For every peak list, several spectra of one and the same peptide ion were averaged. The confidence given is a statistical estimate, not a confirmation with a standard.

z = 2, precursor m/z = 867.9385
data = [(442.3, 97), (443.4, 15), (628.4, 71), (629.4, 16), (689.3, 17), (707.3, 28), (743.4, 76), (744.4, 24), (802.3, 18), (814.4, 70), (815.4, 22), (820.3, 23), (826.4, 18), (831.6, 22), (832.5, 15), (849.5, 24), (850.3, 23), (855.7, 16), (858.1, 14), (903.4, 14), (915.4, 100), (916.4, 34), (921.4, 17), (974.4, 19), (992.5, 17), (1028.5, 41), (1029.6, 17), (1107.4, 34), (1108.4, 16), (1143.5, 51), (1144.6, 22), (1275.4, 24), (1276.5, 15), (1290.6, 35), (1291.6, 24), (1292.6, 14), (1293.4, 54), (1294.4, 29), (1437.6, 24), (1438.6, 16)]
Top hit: PTVFFDITADGEPLGR
Confidence in the match: 0.99
Mods: none
Molecular formula: C79H119N19O25
Share of listed intensity explained: 85%
Taxon: Rattus norvegicus
Residues whose order the peaks leave open: P1-V3, G11-E12, P13-R16
Peak annotations: y(4) 442.3, y(4) M+1 443.4, y(6) 628.4, y(6) M+1 629.4, b(6)-H2O 689.3, b(6) 707.3, y(7) 743.4, y(7) M+1 744.4, b(7)-H2O 802.3, y(8) 814.4, y(8) M+1 815.4, b(7) 820.3, b(8)-H2O 903.4, y(9) 915.4, y(9) M+1 916.4, b(8) 921.4, b(9)-H2O 974.4, b(9) 992.5, y(10) 1028.5, y(10) M+1 1029.6, b(10) 1107.4, b(10) M+1 1108.4, y(11) 1143.5, y(11) M+1 1144.6, y(12) 1290.6, y(12) M+1 1291.6, b(12) 1293.4, b(12) M+1 1294.4, y(13) 1437.6, y(13) M+1 1438.6

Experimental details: Species sampled: Rattus norvegicus. The data were collected using CID fragmentation. Fragments were measured at unit resolution, so match them within 0.5 m/z.